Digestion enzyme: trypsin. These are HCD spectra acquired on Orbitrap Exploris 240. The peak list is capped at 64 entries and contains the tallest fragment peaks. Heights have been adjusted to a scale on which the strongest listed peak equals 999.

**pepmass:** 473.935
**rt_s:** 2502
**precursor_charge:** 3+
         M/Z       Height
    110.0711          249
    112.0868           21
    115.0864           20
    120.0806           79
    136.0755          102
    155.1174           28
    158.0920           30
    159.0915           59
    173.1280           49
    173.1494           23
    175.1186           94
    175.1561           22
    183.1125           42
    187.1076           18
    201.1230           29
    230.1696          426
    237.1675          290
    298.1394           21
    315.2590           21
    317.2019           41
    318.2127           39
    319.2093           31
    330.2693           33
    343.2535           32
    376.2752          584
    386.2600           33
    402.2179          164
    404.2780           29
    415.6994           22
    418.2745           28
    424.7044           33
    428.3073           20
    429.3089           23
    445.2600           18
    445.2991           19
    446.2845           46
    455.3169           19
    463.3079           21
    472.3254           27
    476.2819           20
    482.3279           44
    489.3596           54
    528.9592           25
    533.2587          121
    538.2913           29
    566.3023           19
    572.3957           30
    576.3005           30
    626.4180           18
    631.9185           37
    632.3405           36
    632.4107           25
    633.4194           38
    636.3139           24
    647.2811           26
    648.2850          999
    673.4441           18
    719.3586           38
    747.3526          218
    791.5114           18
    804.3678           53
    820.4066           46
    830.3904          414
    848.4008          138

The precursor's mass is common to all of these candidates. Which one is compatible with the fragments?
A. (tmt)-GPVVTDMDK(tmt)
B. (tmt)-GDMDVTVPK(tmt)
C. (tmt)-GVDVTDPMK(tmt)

The answer is (tmt)-GDMDVTVPK(tmt), option B. Match counts for b and y ions: 1 for A, 9 for B and 2 for C.

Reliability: near certain, 99%
Fragment ions:
648.2850	b4
376.2752	y1
230.1696	cleaved tag
830.3904	b6-H2O
237.1675	y2^2+
747.3526	b5
402.2179	b2
848.4008	b6
533.2587	b3
173.1280	int. VT-CO
820.4066	a6
183.1125	int. VT-H2O
719.3586	a5
572.3957	y3
201.1230	int. VT
455.3169	y2-H2O
673.4441	y4